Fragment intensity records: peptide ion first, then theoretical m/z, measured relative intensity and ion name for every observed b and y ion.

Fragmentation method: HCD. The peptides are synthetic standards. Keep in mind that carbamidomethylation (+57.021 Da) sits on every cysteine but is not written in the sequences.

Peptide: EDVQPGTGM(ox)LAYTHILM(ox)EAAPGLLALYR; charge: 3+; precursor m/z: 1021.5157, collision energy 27
(245.077,17) "b2"
(344.145,17) "b3"
(451.777,6) "y8++"
(472.204,14) "b4"
(522.303,3) "y4"
(727.326,1) "b7"
(805.493,1) "y7"
(892.990,3) "y16++"
(902.546,44) "y8"
(973.583,13) "y9"
(1010.040,4) "y18++"
(1044.620,6) "y10"
(1045.482,3) "b19++"
(1066.582,3) "y19++"
(1081.001,1) "b20++"
(1140.100,3) "y20++"
(1168.611,10) "y21++"
(1173.663,4) "y11"
(1219.135,3) "y22++"
(1247.645,6) "y23++"
(1296.172,100) "y24++"
(1320.698,4) "y12"
(1433.782,4) "y13"
(1546.866,1) "y14"

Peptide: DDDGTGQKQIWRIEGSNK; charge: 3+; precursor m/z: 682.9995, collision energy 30
(147.113,43) "y1"
(231.061,86) "b2"
(346.088,29) "b3"
(405.209,43) "y4"
(504.157,14) "b5"
(551.804,29) "y9++"
(615.833,43) "y10++"
(679.881,43) "y11++"
(743.910,29) "y12++"
(772.421,100) "y13++"
(821.895,29) "b14++"
(822.944,57) "y14++"
(851.455,100) "y15++"
(893.921,57) "b16++"
(908.969,57) "y16++"
(950.943,43) "b17++"

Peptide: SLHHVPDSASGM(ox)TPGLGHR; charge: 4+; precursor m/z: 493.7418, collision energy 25
(175.119,4) "y1"
(201.123,6) "b2"
(287.658,7) "b5++"
(318.682,96) "y6++"
(336.185,6) "b6++"
(338.182,6) "b3"
(343.503,1) "y10+++"
(369.199,31) "y3"
(393.698,21) "b7++"
(412.521,18) "b12+++"
(437.214,18) "b8++"
(442.724,1) "y8++"
(446.203,7) "b13+++"
(466.886,38) "y14+++"
(471.235,12) "y9++"
(472.733,12) "b9++"
(475.241,25) "b4"
(482.283,7) "y4"
(497.561,4) "b15+++"
(514.751,26) "y10++"
(516.249,6) "b10++"
(539.305,29) "y5"
(544.760,46) "b11++"
(550.269,7) "y11++"
(574.310,51) "b5"
(591.281,21) "y17+++"
(593.785,19) "y12++"
(618.277,43) "b12++"
(636.358,100) "y6"
(651.299,7) "y13++"
(668.801,22) "b13++"
(699.825,19) "y14++"
(737.405,10) "y7"
(745.838,7) "b15++"
(786.389,1) "b7"
(944.458,4) "b9"
(1088.512,1) "b11"

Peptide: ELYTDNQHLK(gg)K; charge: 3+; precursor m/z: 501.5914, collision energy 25
(147.113,3) "y1"
(243.134,5) "b2"
(389.251,3) "y2"
(441.251,10) "y6++"
(498.765,40) "y7++"
(502.335,4) "y3"
(549.289,100) "y8++"
(630.820,84) "y9++"
(639.394,4) "y4"
(687.362,3) "y10++"
(767.452,1) "y5"
(881.495,1) "y6"
(996.522,2) "y7"
(1114.516,1) "b9"